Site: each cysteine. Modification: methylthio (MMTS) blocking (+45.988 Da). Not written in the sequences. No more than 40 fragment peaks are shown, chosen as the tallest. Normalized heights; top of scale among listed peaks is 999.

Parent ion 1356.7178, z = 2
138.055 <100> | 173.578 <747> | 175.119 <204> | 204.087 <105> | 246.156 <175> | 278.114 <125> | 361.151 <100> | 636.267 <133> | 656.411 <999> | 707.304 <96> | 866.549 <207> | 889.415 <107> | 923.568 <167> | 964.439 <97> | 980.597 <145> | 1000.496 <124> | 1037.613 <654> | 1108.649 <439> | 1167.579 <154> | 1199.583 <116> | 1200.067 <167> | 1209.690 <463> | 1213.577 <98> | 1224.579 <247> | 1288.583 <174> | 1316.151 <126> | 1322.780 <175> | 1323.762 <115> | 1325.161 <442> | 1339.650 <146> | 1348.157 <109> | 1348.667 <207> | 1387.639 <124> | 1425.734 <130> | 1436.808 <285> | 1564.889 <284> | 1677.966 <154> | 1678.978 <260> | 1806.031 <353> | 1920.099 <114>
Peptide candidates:
  NYTQEASLGALQNLTAGGGPIPTLVAR | confident, 99%
PTMs: none; Formula: C118H194N34O39; Calculated mass: 2711.4242 Da; Error: -1.2 ppm; Bond coverage: 18 of 26; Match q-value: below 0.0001; Source protein: Plakophilin-2 (Pkp2, Q9CQ73); Location: 610-636; Protein's organism: Mus musculus; Stretches of unproven order: N1-Y2, T3-E5, S7-L8, P20-I21, P22-V25
What each peak is: 175.119 y1+, 246.156 y2+, 278.114 b2+, 361.151 b3-H2O+, 636.267 b5+, 656.411 y6+, 707.304 b6+, 866.549 y8+, 889.415 b8-H2O+, 923.568 y9+, 964.439 b9+, 980.597 y10+, 1037.613 y11+, 1108.649 y12+, 1209.690 y13+, 1322.780 y14+, 1436.808 y15+, 1564.889 y16+, 1677.966 y17+, 1678.978 y17+ isotope, 1806.031 y19+

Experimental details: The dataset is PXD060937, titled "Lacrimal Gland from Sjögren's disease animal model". Origin (species): Mus musculus. Sample conditions: material: lacrimal gland; strain: BALB/c; health: healthy control; time: 38 weeks of age; extract: urea lysate, S-Trap tryptic digest. The proteins were cleaved with trypsin. Instrument: Orbitrap Fusion ETD; fragmentation: HCD.